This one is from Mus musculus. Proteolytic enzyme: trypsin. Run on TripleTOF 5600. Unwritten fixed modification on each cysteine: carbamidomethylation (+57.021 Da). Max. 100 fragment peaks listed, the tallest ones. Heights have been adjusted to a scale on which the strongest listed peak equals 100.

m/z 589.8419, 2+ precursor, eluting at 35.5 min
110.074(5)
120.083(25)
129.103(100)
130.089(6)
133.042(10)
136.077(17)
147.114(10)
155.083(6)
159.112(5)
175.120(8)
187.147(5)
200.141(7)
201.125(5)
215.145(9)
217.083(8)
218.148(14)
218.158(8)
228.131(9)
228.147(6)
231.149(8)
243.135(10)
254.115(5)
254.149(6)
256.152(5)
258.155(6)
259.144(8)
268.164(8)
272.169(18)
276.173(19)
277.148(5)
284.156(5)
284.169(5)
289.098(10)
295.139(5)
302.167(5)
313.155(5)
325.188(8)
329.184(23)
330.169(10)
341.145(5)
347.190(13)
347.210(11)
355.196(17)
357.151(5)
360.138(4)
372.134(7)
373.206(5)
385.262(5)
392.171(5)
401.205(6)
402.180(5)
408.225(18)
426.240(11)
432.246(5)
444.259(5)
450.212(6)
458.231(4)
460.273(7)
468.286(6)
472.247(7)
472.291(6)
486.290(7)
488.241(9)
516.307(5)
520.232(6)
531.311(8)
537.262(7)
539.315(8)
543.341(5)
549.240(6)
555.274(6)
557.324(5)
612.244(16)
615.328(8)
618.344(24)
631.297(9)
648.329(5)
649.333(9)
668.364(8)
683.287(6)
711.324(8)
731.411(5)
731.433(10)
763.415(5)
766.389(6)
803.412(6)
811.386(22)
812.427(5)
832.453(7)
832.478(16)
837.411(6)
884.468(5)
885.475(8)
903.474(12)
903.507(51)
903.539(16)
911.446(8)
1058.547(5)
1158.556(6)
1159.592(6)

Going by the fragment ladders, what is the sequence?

The neutral mass is 1177.669 Da for the 2+ precursor at m/z 589.8419.

y ladder (C-terminus first), start = water + proton (19.018):
y1 147.114: +128.096 = K
y2 218.148: +71.034 = A
y3 347.190: +129.042 = E
y4 460.273: +113.083 = L/I
y5 531.311: +71.038 = A
y6 618.344: +87.033 = S
y7 731.433: +113.089 = L/I
y9 903.507: +172.074 = possibly A + T (order not shown)
Final y -> MH+: 275.17 = possibly F + K (order not shown)

Stepping through the b ions from the N-terminus, beginning from a proton (1.007):
b2 276.173: +275.166 = possibly F + K (order not shown)
b3 347.210: +71.037 = A
b? 832.478: +485.268 = an unread stretch
Mass difference, last b ion to MH+ minus H2O: 328.19 = an unread stretch

Given the precursor mass, the b ion at 347.210 and the y ion at 731.433 break bonds that are 101.04 apart: T

Sequence with mass gaps: [275.166]ATLSALEAK. L = Leu or Ile.

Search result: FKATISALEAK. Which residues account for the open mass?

275.166 Da is FK, whose residues add up to 275.163.
Its calculated mass is 1177.671 Da, and the precursor gives 1177.669.

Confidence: 0.99
Annotation: 129.103 is y1-H2O+, 903.507 is y9+, 120.083 is immonium F, 618.344 is y6+, 329.184 is y3-H2O+, 276.173 is b2+, 272.169 is b5-H2O++, 408.225 is y8-NH3++, 832.478 is b8+, 218.148 is y2+, 347.190 is y3+, 347.210 is b3+, 731.433 is y7+, 147.114 is y1+, 330.169 is y3-NH3+, 259.144 is b2-NH3+, 531.311 is y5+, 200.141 is y2-H2O+, 460.273 is y4+, 258.155 is b2-H2O+, 201.125 is y2-NH3+, 373.206 is int(ATIS), 516.307 is y10++